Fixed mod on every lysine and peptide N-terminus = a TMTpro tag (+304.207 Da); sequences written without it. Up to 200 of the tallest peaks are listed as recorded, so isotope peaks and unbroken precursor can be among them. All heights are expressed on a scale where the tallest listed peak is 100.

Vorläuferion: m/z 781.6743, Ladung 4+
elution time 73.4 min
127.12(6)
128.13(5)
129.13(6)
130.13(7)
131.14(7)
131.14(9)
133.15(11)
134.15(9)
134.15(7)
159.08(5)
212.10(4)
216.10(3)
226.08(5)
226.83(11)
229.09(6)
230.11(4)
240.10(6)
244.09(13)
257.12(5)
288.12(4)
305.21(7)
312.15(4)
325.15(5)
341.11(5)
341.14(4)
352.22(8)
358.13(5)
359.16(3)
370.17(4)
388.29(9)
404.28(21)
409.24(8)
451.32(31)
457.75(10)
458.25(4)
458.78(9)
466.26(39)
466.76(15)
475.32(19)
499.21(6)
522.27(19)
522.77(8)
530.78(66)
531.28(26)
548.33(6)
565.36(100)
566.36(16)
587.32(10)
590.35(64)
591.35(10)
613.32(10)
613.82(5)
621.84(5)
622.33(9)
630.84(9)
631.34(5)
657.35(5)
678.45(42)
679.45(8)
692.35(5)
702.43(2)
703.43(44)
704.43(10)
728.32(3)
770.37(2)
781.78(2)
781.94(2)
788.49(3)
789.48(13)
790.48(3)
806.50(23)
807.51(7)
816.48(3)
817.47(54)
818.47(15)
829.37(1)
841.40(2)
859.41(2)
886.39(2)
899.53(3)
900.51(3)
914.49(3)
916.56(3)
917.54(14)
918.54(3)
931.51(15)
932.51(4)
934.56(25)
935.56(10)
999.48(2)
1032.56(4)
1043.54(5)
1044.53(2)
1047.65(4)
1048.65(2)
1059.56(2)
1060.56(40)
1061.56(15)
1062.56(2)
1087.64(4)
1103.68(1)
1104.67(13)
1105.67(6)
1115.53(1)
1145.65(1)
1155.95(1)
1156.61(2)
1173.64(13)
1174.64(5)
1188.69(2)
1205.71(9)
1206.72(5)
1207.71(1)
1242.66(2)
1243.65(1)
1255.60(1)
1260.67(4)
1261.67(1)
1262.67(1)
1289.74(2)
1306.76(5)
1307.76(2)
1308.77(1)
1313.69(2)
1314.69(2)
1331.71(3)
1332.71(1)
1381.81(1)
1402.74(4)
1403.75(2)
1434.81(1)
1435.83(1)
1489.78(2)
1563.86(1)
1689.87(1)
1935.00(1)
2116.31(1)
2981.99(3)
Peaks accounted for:
  127.12 tag reporter
  128.13 tag reporter
  129.13 tag reporter
  130.13 tag reporter
  131.14 tag reporter
  131.14 tag reporter
  133.15 tag reporter
  134.15 tag reporter
  134.15 tag reporter
  159.08 internal-SA
  212.10 internal-QT-H2O
  216.10 internal-NE-CO
  226.08 internal-NE-H2O
  229.09 internal-NN
  230.11 internal-QT
  244.09 internal-NE
  257.12 internal-QQ
  288.12 internal-SAE
  305.21 intact tag
  341.14 internal-EQT-H2O
  358.13 internal-NNE
  359.16 internal-EQT
  404.28 b1
  451.32 y1
  475.32 b2
  548.33 y2-NH3
  565.36 y2
  566.36 y2 13C
  590.35 b3
  591.35 b3 13C
  678.45 y3
  679.45 y3 13C
  703.43 b4
  704.43 b4 13C
  788.49 y4-H2O
  789.48 y4-NH3
  790.48 y4-NH3 13C
  806.50 y4
  807.51 y4 13C
  817.47 b5
  818.47 b5 13C
  914.49 b6-NH3
  917.54 y5-NH3
  918.54 y5-NH3 13C
  931.51 b6
  932.51 b6 13C
  934.56 y5
  935.56 y5 13C
  1032.56 y17++
  1043.54 b7-NH3
  1047.65 y6
  1060.56 b7
  1061.56 b7 13C
  1062.56 b7 13C2
  1087.64 y7-NH3
  1104.67 y7
  1105.67 y7 13C
  1145.65 a8
  1156.61 b8-NH3
  1173.64 b8
  1174.64 b8 13C
  1188.69 y8-NH3
  1205.71 y8
  1206.72 y8 13C
  1242.66 b9-H2O
  1243.65 b9-H2O 13C
  1260.67 b9
  1261.67 b9 13C
  1262.67 b9 13C2
  1289.74 y9-NH3
  1306.76 y9
  1307.76 y9 13C
  1308.77 y9 13C2
  1313.69 b10-H2O
  1314.69 b10-NH3
  1331.71 b10
  1332.71 b10 13C
  1402.74 b11
  1403.75 b11 13C
  1434.81 y10
  1435.83 y10 13C
  1489.78 b12
  1563.86 y11
  1689.87 b14
Suggested sequence: VADLNNEISAASAEQTTGIQQINK
Estimated probability: 0.99
Modifications: only the fixed ones
Chemical formula: C120[13C]14H225N33[15N]4O47
Theoretical neutral mass: 3122.6705 Da
Cleavages seen: 23 of 23
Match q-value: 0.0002
Species: Bdellovibrio bacteriovorus
Neutral mass: 3122.668 Da
Residues whose order the peaks leave open: none

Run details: The sample was taken from Bdellovibrio bacteriovorus HD100. Conditions of this sample: strain: HD100 and K-12 MG1655; material: cell pellet; genotype: wild type; medium: Ca/HEPES buffer. The sample was digested using trypsin. Which instrument? Orbitrap Fusion Lumos.